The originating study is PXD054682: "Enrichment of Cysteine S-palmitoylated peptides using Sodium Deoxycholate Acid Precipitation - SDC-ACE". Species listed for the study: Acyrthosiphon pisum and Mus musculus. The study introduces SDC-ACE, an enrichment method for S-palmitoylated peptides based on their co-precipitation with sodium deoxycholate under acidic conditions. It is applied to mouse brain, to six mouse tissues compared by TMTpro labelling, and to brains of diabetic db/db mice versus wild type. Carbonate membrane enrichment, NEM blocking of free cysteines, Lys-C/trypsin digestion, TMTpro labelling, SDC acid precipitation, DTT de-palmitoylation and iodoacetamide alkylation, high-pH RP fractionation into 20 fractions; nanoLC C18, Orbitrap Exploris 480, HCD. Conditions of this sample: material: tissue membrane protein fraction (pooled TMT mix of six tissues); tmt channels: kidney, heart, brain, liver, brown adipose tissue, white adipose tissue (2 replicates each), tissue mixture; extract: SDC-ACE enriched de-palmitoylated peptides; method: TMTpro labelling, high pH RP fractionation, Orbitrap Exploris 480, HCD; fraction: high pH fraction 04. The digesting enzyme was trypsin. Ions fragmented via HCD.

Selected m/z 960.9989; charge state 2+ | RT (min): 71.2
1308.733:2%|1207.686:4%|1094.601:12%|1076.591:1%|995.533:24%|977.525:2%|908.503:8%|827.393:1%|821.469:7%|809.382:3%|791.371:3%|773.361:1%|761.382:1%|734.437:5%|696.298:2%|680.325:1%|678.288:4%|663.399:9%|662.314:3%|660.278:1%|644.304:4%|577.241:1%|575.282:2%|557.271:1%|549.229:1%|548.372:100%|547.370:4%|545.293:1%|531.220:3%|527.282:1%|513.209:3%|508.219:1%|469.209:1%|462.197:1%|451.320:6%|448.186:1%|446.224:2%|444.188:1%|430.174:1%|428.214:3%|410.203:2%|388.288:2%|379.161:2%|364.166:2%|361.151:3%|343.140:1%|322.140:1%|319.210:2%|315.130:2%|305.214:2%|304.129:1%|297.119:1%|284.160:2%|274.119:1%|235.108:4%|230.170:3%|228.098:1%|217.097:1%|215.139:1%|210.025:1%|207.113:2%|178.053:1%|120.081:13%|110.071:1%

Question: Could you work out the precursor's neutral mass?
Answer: 1919.983 Da = 2 × (m/z − 1.00728).

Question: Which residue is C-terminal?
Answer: Lysine, i.e. K.

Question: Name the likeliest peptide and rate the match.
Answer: FSFSGSTLVSSSADPK(tmtpro)
Posterior probability: 99%

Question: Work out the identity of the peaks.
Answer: 120.081 imm(F); 207.113 a(2); 215.139 int(TL); 217.097 b(2)-H2O; 235.108 b(2); 304.129 int(SFS-H2O); 305.214 intact tag; 322.140 int(SFS); 364.166 b(3)-H2O; 379.161 int(SFSG); 451.320 y(1); 469.209 b(4); 508.219 b(5)-H2O; 548.372 y(2); 663.399 y(3); 696.298 b(7)-H2O; 734.437 y(4); 809.382 b(8)-H2O; 821.469 y(5); 827.393 b(8); 908.503 y(6); 977.525 y(7)-H2O; 995.533 y(7); 1076.591 y(8)-H2O; 1094.601 y(8); 1207.686 y(9); 1308.733 y(10)

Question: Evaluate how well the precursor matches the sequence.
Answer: +1.6 ppm, based on a calculated m/z of 960.9973.